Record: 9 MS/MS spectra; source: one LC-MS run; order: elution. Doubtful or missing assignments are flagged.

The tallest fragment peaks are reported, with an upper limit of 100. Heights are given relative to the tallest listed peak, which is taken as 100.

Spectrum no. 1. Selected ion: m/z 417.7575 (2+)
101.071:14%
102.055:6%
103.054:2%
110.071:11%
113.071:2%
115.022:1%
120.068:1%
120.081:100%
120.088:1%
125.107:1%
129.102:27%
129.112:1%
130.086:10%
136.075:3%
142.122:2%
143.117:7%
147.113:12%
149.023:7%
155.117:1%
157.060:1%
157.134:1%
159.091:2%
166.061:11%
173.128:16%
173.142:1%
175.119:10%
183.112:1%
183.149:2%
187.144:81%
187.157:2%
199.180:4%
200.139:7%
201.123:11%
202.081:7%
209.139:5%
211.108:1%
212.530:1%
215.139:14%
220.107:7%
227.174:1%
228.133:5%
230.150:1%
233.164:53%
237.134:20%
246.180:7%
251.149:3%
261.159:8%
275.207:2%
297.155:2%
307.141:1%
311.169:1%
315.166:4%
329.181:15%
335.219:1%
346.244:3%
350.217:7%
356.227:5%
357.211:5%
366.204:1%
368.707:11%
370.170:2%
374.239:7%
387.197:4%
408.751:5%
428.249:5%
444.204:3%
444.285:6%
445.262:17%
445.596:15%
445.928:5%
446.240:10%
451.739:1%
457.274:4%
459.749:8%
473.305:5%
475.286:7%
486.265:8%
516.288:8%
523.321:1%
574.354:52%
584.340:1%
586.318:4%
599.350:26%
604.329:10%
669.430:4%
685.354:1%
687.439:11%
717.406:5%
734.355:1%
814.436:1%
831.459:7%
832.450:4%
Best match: FLTVQVK
Reliability: near certain
Modified residues: none
Molecular formula: C40H67N9O10
Calculated monoisotopic mass: 833.5011 Da
Bonds covered: 6 of 6
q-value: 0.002
Organism: Homo sapiens
Stretches of unproven order: none
Annotation:
147.113,y1
246.180,y2
374.239,y3
473.305,y4
574.354,y5
687.439,y6
261.159,b2
129.102,y1-H2O
130.086,y1-NH3
356.227,y3-H2O
357.211,y3-NH3
669.430,y6-H2O
335.219,y6-H2O++
233.164,a2
408.751,precursor-H2O++
311.169,TVQ-H2O internal
329.181,TVQ internal
428.249,TVQV internal
101.071,immonium Q
120.081,immonium F

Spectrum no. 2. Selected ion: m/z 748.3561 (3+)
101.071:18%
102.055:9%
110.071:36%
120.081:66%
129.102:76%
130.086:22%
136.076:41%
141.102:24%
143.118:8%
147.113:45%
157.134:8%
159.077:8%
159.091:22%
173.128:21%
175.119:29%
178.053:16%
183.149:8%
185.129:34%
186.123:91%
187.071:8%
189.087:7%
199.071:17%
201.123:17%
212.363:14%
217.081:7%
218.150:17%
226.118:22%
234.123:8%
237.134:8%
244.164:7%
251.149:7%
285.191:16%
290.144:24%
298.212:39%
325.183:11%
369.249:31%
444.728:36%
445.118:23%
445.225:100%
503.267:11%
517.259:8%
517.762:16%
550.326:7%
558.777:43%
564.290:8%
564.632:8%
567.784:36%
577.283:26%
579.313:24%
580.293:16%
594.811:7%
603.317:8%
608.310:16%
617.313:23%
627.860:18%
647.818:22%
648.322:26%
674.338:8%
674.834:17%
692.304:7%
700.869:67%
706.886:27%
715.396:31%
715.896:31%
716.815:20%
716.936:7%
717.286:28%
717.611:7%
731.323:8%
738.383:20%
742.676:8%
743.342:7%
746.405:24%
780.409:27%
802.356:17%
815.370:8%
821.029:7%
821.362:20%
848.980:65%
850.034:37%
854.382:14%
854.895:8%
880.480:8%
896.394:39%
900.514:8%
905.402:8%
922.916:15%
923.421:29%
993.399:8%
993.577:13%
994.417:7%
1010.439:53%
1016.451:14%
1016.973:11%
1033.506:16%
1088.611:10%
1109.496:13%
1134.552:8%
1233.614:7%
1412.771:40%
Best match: [Carbamidomethyl]-KLYHSEAFTVNFGDTEEAK
Reliability: long shot
Runners-up: KLYH[Carbamidomethyl]SEAFTVNFGDTEEAK, long shot; K[Carbamidomethyl]LYHSEAFTVNFGDTEEAK, long shot; KLYHSE[Carbamidomethyl]AFTVNFGDTEEAK, long shot
The peaks do not settle the modification site.
Annotation for the first candidate:
147.113,y1
218.150,y2
577.283,y5
692.304,y6
896.394,y8
1010.439,y9
1109.496,y10
186.123,b1
1033.506,b8
517.259,b8++
1134.552,b9
567.784,b9++
1233.614,b10
617.313,b10++
674.338,b11++
129.102,y1-H2O
130.086,y1-NH3
201.123,y2-NH3
731.323,y7-H2O
993.399,y9-NH3
141.102,b2-H2O++
558.777,b9-H2O++
608.310,b10-H2O++
742.676,precursor-NH3+++
102.055,immonium E
110.071,immonium H
120.081,immonium F
136.076,immonium Y

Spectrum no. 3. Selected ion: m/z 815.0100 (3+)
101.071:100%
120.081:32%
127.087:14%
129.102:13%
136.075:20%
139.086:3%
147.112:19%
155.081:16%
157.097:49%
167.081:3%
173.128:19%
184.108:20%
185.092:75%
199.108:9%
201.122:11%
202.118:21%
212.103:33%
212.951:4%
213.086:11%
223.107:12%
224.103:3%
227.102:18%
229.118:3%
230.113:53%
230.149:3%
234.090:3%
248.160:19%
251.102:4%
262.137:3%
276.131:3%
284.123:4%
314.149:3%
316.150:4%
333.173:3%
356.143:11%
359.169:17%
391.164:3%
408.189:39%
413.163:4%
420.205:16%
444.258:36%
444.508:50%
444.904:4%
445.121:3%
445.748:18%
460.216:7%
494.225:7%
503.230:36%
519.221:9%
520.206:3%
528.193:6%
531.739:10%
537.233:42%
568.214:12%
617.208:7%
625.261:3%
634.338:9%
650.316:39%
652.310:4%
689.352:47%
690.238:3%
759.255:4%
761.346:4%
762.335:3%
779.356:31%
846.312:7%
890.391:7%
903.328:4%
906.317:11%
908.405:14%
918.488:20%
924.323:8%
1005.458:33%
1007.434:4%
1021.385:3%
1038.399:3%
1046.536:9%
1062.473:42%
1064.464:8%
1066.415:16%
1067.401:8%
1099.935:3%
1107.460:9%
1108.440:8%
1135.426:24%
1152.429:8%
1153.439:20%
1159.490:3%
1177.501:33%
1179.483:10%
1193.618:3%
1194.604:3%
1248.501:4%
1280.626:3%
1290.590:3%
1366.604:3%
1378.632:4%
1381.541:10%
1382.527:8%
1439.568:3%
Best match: [Carbamidomethyl]-ATFGC[Carbamidomethyl]HDGYSLDGPEEIEC[Carbamidomethyl]TK
Reliability: likely
Annotation:
147.112,y1
248.160,y2
408.189,y3
537.233,y4
650.316,y5
779.356,y6
908.405,y7
1005.458,y8
503.230,y8++
1062.473,y9
531.739,y9++
1177.501,y10
1290.590,y11
1107.460,y19++
230.113,b2
846.312,b7
903.328,b8
1066.415,b9
1153.439,b10
1381.541,b12
129.102,y1-H2O
230.149,y2-H2O
391.164,y3-NH3
519.221,y4-H2O
520.206,y4-NH3
761.346,y6-H2O
762.335,y6-NH3
890.391,y7-H2O
494.225,y8-H2O++
1159.490,y10-H2O
212.103,b2-H2O
359.169,b3-H2O
1135.426,b10-H2O
568.214,b10-H2O++
1248.501,b11-H2O
101.071,a1
202.118,a2
127.087,GP-CO internal
155.081,GP internal
173.128,SL-CO internal
199.108,PE-CO internal
201.122,SL internal
223.107,YS-CO internal
227.102,PE internal
229.118,LD internal
251.102,YS internal
284.123,GPE internal
316.150,SLD internal
356.143,PEE internal
413.163,GPEE internal
120.081,immonium F
136.075,immonium Y

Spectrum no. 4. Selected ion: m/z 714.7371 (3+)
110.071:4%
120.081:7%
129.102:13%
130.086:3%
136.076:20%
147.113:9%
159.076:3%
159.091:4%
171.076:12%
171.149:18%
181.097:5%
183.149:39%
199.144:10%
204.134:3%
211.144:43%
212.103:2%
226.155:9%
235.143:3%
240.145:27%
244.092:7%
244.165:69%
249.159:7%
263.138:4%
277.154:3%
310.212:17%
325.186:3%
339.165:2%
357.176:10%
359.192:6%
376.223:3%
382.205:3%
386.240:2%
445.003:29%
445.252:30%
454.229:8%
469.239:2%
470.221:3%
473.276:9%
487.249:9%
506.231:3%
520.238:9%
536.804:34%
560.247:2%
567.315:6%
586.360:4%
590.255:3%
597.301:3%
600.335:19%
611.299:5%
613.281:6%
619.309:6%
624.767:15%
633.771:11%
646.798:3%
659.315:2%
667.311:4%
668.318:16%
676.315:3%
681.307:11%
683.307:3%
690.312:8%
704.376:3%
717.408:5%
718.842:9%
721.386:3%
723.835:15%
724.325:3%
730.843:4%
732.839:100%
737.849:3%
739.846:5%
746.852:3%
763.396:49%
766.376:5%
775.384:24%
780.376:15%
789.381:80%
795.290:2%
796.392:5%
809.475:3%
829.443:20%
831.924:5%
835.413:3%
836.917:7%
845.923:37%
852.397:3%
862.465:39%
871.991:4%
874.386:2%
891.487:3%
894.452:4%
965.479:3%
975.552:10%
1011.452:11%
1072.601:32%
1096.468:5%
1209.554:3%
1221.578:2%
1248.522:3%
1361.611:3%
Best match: none found

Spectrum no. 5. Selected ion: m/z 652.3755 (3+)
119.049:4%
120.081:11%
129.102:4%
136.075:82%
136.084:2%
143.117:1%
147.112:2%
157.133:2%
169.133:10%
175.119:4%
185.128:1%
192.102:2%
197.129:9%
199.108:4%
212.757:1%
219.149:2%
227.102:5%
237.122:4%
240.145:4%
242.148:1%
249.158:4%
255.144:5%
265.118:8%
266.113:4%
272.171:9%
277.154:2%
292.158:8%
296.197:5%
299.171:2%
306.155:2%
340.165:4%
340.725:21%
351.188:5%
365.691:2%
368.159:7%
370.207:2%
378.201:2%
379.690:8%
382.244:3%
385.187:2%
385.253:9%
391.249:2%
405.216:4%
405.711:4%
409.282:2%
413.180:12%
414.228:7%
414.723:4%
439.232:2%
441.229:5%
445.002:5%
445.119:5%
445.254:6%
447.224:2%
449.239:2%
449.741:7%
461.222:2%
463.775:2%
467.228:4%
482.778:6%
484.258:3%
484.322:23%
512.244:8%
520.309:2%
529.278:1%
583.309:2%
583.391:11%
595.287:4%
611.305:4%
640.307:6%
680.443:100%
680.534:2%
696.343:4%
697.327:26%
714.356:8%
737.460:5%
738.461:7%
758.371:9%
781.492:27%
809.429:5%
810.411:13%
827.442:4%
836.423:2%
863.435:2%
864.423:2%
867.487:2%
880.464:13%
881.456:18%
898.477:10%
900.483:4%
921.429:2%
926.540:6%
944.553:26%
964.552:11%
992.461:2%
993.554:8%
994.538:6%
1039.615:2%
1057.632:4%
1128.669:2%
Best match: [Carbamidomethyl]-QPFVQGLALYTPVVLPR
Reliability: long shot
Annotation:
175.119,y1
272.171,y2
385.253,y3
484.322,y4
583.391,y5
680.443,y6
340.725,y6++
781.492,y7
391.249,y7++
944.553,y8
1057.632,y9
1128.669,y10
529.278,b4
714.356,b6
827.442,b7
898.477,b8
382.244,y7-H2O++
926.540,y8-H2O
463.775,y8-H2O++
1039.615,y9-H2O
266.113,b2-NH3
413.180,b3-NH3
512.244,b4-NH3
640.307,b5-NH3
696.343,b6-H2O
697.327,b6-NH3
809.429,b7-H2O
810.411,b7-NH3
880.464,b8-H2O
881.456,b8-NH3
993.554,b9-H2O
994.538,b9-NH3
255.144,a2
157.133,LA-CO internal
169.133,PV-CO internal
185.128,LA internal
197.129,PV internal
199.108,TP internal
237.122,YT-CO internal
242.148,GLA internal
249.158,LY-CO internal
265.118,YT internal
277.154,LY internal
296.197,PVV internal
299.171,QGL internal
370.207,QGLA internal
378.201,LYT internal
409.282,PVVL internal
449.239,ALYT internal
120.081,immonium F
136.075,immonium Y

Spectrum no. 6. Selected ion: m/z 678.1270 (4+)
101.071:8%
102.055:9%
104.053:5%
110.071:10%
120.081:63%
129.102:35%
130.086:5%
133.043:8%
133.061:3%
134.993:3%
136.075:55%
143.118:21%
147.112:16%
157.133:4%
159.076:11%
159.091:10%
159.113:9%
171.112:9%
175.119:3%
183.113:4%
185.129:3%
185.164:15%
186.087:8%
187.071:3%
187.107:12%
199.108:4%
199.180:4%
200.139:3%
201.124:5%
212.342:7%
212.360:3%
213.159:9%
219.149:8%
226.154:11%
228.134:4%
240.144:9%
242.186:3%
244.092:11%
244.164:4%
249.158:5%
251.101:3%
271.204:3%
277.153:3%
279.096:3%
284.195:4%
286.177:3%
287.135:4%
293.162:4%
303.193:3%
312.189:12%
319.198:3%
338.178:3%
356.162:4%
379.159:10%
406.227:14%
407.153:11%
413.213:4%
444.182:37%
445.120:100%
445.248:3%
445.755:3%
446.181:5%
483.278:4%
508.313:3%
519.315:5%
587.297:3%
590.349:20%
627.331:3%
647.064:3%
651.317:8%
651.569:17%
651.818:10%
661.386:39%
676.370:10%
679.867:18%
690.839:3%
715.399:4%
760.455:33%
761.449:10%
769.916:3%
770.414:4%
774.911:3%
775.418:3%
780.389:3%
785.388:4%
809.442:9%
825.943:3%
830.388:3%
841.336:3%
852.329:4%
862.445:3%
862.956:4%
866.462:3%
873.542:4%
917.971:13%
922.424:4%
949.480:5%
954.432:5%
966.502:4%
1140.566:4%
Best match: DAGYPKPIFKGFGGLTGQIVAALSTAK isolated at M+2
Reliability: very likely
Modified residues: none
Molecular formula: C126H199N31O35
Calculated monoisotopic mass: 2706.4745 Da
Bonds covered: 12 of 26
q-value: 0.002
Organism: Homo sapiens
Stretches of unproven order: D1-A2, P5-L15, T16-Q18, T25-A26
Annotation:
147.112,y1
319.198,y3
406.227,y4
519.315,y5
590.349,y6
661.386,y7
760.455,y8
873.542,y9
187.071,b2
244.092,b3
407.153,b4
774.911,b15++
917.971,b18++
129.102,y1-H2O
130.086,y1-NH3
200.139,y2-H2O
201.124,y2-NH3
413.213,b8-NH3++
159.076,a2
379.159,a4
228.134,GGL internal
284.195,IVA internal
287.135,TGQ internal
101.071,immonium Q
120.081,immonium F
136.075,immonium Y
775.418,b15++ isotope

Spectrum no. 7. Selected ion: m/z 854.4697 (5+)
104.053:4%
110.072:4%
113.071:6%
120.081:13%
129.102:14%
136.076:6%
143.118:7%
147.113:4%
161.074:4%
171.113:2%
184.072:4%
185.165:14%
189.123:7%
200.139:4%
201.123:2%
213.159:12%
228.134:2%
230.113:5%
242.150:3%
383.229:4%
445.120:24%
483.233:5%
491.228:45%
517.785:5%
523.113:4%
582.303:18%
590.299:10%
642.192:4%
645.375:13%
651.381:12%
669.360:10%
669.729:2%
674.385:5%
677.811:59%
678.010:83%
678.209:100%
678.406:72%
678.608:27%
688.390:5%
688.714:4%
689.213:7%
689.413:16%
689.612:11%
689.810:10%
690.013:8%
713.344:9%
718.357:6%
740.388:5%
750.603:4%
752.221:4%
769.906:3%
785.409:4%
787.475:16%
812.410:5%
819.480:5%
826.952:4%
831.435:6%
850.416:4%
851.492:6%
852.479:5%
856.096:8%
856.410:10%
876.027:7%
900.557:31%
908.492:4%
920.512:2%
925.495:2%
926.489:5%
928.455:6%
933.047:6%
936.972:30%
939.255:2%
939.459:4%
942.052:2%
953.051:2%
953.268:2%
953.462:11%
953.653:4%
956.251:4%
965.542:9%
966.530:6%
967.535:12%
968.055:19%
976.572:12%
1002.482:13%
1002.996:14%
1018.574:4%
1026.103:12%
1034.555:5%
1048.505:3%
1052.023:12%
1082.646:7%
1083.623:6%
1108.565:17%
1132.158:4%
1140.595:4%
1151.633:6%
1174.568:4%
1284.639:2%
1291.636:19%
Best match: VLADKFIIPGLKLNDLNSVLVMPTFHVPFTDLQVPSC[Carbamidomethyl]K isolated at M+2
Reliability: near certain
Modified residues: carbamidomethylation on C37
Molecular formula: C198H317N47O53S2
Calculated monoisotopic mass: 4265.2996 Da
Bonds covered: 19 of 37
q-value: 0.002
Organism: Homo sapiens
Stretches of unproven order: V1-L2, A3-F6, P9-L13, N14-D15, P23-V27, P28-D31, P35-C37
Annotation:
147.113,y1
491.228,y4
590.299,y5
718.357,y6
831.435,y7
1291.636,y11
936.972,y16++
1002.482,y17++
1052.023,y18++
1108.565,y19++
953.462,y25+++
213.159,b2
674.385,b6
787.475,b7
900.557,b8
819.480,b15++
876.027,b16++
933.047,b17++
976.572,b18++
651.381,b18+++
1026.103,b19++
1082.646,b20++
1132.158,b21++
129.102,y1-H2O
928.455,y8-H2O
968.055,b18-NH3++
185.165,a2
483.233,PTFH internal
582.303,PTFHV internal
104.053,immonium M
110.072,immonium H
120.081,immonium F

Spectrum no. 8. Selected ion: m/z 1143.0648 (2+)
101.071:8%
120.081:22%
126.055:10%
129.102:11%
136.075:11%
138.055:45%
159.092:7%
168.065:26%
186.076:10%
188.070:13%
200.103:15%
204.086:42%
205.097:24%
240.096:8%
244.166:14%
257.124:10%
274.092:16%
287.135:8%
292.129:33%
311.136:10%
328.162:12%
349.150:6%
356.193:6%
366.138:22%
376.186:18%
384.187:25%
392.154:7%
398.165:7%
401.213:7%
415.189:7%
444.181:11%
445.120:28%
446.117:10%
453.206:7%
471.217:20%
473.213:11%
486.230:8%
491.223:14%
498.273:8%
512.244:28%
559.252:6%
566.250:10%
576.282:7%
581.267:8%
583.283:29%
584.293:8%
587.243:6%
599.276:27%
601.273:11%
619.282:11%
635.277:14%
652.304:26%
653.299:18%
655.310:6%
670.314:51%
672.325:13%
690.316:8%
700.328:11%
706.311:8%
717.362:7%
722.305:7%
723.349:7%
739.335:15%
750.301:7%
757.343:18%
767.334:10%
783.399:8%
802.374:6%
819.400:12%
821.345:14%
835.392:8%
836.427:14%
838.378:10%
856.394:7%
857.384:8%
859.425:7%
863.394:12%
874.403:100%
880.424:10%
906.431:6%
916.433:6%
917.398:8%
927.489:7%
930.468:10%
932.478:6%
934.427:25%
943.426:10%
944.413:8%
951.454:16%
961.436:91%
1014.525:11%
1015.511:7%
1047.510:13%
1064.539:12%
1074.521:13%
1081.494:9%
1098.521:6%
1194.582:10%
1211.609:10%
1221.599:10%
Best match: IDFLNNYALFLSPSAQQASW
Reliability: near certain
Modified residues: none
Molecular formula: C107H153N25O31
Calculated monoisotopic mass: 2284.1164 Da
Bonds covered: 13 of 19
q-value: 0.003
Organism: Homo sapiens
Stretches of unproven order: I1-F3, L4-N6, P13-S14, Q17-A18
Annotation:
205.097,y1
292.129,y2
491.223,y4
619.282,y5
690.316,y6
874.403,y8
961.436,y9
1074.521,y10
1221.599,y11
376.186,b3
717.362,b6
880.424,b7
951.454,b8
1064.539,b9
1211.609,b10
473.213,y4-H2O
601.273,y5-H2O
856.394,y8-H2O
857.384,y8-NH3
943.426,y9-H2O
944.413,y9-NH3
700.328,b6-NH3
863.394,b7-NH3
934.427,b8-NH3
1047.510,b9-NH3
1194.582,b10-NH3
287.135,SAQ internal
328.162,AQQ internal
349.150,NYA internal
384.187,PSAQ internal
392.154,NNY internal
512.244,PSAQQ internal
583.283,PSAQQA internal
101.071,immonium Q
120.081,immonium F
136.075,immonium Y
159.092,immonium W

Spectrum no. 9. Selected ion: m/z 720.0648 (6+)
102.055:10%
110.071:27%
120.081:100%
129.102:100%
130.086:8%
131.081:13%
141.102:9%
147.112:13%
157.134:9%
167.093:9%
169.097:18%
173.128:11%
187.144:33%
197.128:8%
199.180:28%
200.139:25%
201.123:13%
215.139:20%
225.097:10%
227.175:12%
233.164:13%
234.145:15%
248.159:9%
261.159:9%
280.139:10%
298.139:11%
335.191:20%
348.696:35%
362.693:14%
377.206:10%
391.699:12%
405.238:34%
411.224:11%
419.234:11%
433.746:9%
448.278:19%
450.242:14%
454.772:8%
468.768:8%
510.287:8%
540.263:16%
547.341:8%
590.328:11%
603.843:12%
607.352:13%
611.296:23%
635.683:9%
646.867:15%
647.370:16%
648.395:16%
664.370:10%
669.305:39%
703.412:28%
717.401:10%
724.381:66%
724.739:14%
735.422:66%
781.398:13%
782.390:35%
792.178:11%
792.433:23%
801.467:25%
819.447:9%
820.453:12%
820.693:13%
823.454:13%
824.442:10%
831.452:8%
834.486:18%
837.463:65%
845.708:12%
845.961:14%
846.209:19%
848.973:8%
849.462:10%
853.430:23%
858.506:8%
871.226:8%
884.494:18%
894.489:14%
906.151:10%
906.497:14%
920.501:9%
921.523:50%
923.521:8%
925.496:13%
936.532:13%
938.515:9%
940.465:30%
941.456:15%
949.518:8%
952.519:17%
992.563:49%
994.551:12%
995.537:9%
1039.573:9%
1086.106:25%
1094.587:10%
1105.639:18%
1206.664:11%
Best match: unknown

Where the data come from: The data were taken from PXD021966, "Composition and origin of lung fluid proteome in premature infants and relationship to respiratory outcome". Species sampled: Homo sapiens. Recorded for this sample: material: blood plasma; clinical group: intubated premature infant with lung injury. The protein sample was treated with trypsin for digestion. These are HCD spectra acquired on Q Exactive.